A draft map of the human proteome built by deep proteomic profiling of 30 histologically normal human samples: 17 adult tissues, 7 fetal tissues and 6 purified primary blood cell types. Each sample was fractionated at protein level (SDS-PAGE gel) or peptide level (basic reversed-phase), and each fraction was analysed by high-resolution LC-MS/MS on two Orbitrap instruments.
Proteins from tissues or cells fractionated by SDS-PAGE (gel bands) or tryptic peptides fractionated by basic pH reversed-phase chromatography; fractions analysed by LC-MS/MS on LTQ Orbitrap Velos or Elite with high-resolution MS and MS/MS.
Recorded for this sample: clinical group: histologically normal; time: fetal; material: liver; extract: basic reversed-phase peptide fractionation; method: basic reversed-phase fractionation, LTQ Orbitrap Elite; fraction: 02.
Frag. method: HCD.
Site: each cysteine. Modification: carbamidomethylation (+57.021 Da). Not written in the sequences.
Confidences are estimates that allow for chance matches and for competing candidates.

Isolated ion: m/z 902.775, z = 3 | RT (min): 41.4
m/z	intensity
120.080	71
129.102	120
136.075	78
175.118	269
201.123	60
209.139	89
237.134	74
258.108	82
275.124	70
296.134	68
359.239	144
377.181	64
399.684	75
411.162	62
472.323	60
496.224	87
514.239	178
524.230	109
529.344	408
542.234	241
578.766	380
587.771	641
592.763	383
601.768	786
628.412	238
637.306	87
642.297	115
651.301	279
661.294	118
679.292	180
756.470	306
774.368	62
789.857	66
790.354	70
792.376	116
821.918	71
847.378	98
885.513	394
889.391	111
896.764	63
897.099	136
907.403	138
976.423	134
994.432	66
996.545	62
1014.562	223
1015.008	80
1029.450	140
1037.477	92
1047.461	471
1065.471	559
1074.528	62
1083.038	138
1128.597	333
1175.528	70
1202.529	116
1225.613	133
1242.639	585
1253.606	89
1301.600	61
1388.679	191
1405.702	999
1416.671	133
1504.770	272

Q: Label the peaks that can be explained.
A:
- 175.118: y1
- 359.239: y3
- 472.323: y4
- 529.344: y5
- 628.412: y6
- 756.470: y7
- 885.513: y8
- 1014.562: y9
- 1128.597: y10
- 1242.639: y11
- 1405.702: y12
- 1504.770: y13
- 1083.038: y19^2
- 1253.606: y22^2
- 258.108: b3
- 542.234: b5
- 679.292: b6
- 792.376: b7
- 907.403: b8
- 994.432: b9
- 1065.471: b10
- 1202.529: b11
- 601.768: b11^2
- 1301.600: b12
- 651.301: b12^2
- 789.857: b14^2
- 996.545: y9-H2O
- 1225.613: y11-NH3
- 1388.679: y12-NH3
- 1074.528: y19-NH3^2
- 774.368: b7-H2O
- 889.391: b8-H2O
- 976.423: b9-H2O
- 1047.461: b10-H2O
- 592.763: b11-H2O^2
- 642.297: b12-H2O^2
- 514.239: a5
- 1037.477: a10
- 896.764: parent-H2O^3
- 897.099: parent-NH3^3
- 209.139: HV-CO internal
- 237.134: HV internal
- 275.124: HH internal
- 296.134: SAH internal
- 377.181: VYN internal
- 411.162: DSAH internal
- 120.080: Imm-F
- 136.075: Imm-Y
- 790.354: b14^2 13C

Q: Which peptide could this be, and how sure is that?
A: EAGFHHIDSAHVYNNEEQVGLAIR
Certainty: 99%

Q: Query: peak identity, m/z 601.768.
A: Peak at m/z 601.768, assigned b11^2: the first 11 residues (EAGFHHIDSAH), charge 2+.